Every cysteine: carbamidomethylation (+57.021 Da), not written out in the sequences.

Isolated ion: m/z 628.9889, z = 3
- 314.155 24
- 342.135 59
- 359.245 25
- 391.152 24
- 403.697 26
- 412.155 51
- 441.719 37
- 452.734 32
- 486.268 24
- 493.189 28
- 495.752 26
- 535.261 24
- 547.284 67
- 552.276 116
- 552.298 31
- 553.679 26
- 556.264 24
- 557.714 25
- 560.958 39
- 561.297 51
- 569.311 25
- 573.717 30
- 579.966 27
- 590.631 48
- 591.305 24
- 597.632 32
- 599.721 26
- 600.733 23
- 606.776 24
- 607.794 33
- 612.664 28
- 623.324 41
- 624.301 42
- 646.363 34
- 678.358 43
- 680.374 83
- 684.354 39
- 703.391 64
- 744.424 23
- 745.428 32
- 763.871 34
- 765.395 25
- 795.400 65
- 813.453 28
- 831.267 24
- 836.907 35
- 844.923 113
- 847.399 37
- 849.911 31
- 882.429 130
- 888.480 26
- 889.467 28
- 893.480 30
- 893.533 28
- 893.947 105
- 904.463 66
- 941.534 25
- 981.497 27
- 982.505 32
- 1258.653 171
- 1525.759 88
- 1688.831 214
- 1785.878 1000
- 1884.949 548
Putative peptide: VPYGTLLCVSDKPLHGE (0.99)
Precursor mass error: -0.1 ppm
Share of listed intensity explained: 61%
Cleavages seen: 11 of 16
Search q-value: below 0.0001
From protein: AMP nucleosidase (amn, A0A0H3C461)
Species: Caulobacter vibrioides
Neutral mass: 1883.945 Da
Termini: one end was not made by the enzyme
Order not shown by the fragments: G4-T5, P13-L14, H15-E17
Peak annotations: 342.135 is y3+ | 441.719 is y8++ | 552.276 is y5+ | 623.324 is precursor-NH3+++ | 680.374 is y6+ | 684.354 is y12++ | 744.424 is b7+ | 795.400 is y7+ | 844.923 is y15++ | 882.429 is y8+ | 904.463 is b8+ | 981.497 is y9+ | 982.505 is y9+ iso1 | 1525.759 is y14+ | 1688.831 is y15+ | 1785.878 is y16+ | 1884.949 is precursor+

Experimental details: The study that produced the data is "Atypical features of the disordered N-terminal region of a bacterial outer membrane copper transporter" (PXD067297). Species: Caulobacter vibrioides NA1000. Sample details: strain: NA1000; medium: PYE. Digest: trypsin. Acquisition instrument: timsTOF Pro.